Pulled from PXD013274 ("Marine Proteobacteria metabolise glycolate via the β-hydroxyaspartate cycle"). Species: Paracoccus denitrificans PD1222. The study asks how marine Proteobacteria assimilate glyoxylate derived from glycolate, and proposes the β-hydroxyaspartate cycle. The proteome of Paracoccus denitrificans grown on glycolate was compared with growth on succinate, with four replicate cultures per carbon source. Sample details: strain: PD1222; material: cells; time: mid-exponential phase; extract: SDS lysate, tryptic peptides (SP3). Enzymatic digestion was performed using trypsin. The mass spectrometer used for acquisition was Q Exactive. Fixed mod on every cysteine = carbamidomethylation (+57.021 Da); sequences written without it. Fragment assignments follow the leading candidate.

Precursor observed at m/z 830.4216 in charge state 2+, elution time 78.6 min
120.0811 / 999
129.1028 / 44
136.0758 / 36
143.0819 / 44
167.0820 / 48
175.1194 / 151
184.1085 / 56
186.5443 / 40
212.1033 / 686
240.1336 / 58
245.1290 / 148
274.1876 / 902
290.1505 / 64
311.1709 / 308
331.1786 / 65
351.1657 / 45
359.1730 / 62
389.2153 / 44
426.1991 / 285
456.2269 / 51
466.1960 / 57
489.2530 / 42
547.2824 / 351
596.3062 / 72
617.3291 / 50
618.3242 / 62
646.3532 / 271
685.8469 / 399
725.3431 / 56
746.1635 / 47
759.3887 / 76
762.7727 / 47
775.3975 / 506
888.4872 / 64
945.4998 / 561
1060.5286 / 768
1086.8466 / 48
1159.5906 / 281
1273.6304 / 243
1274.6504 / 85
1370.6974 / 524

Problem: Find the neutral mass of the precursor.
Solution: Subtract 1.00728 from the m/z and multiply the result by 2: 1658.829 Da.

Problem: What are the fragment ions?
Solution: 120.0811 -> imm(F) | 274.1876 -> y2 | 1060.5286 -> y10 | 212.1033 -> int. PN | 945.4998 -> y9 | 1370.6974 -> y13 | 775.3975 -> y7 | 685.8469 -> y13²⁺ | 547.2824 -> y5 | 311.1709 -> int. PNV | 426.1991 -> int. PNVD | 1159.5906 -> y11 | 646.3532 -> y6 | 1273.6304 -> y12 | 175.1194 -> y1 | 245.1290 -> int. FP | 759.3887 -> y14²⁺ | 596.3062 -> int. PNVDGI | 888.4872 -> y8 | 290.1505 -> b3 | 359.1730 -> int. FPN | 184.1085 -> int. PN-CO | 143.0819 -> b2 | 389.2153 -> y3

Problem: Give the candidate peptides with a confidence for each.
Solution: AAFPNVDGIEVGTDVR (confident)

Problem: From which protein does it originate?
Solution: Mammalian cell entry related domain protein (Pden_1268, A1B1H9), residues 45 to 60.

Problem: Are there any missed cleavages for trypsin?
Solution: No, none.

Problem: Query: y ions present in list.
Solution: y1, y2, y3, y5, y6, y7, y8, y9, y10, y11, y12, y13 and y14.

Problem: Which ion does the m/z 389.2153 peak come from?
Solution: The ion y3 accounts for m/z 389.2153: the last 3 residues (DVR), charge 1+.